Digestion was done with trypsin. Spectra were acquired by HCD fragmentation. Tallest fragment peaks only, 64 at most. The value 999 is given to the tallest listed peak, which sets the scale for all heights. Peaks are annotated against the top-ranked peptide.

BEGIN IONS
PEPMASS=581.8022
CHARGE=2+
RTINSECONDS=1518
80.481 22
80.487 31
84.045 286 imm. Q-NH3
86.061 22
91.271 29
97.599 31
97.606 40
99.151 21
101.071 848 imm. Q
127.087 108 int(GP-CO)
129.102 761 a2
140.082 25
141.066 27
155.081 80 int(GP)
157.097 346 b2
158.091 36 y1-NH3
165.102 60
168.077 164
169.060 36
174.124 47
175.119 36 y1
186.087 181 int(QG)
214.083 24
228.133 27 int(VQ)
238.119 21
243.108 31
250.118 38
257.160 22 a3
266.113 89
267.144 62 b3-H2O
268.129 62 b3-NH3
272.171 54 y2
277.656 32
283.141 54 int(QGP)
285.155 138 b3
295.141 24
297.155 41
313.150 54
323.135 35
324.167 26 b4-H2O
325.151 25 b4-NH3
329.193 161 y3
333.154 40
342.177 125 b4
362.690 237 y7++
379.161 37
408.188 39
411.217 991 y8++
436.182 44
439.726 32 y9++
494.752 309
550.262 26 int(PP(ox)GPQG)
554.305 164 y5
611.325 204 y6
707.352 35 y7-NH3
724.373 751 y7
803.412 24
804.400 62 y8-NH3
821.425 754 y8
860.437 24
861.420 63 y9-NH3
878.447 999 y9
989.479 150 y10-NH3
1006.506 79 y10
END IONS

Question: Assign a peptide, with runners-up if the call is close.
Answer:
- GVQGPP(ox)GPQGPR [90%]

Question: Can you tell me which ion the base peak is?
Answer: The ion observed at m/z 878.447 is y9. It represents the last 9 residues (GPPGPQGPR), charge 1+.

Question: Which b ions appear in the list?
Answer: b2, b3 and b4.